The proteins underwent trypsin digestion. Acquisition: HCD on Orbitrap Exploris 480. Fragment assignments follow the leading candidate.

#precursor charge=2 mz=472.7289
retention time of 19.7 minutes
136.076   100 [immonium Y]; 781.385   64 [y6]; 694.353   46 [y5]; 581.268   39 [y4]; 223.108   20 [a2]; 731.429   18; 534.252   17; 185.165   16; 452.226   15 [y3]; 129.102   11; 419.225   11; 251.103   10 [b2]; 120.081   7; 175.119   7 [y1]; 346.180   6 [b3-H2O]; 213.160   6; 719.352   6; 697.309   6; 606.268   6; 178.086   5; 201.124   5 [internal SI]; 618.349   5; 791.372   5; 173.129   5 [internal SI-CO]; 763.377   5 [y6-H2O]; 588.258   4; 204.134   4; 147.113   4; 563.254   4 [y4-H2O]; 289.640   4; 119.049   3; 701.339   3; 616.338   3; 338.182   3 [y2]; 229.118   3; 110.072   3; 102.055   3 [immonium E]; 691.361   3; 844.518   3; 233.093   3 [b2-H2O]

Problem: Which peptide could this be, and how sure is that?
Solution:
- YSIENYR - 99%
Looks chimeric with: FGHTYLYDGGTGK, 3+, precursor 472.56. Ions: 147.113 is y1, 204.134 is y2, 419.225 is y5, 534.252 is y6, 606.268 is b5, 719.352 is b6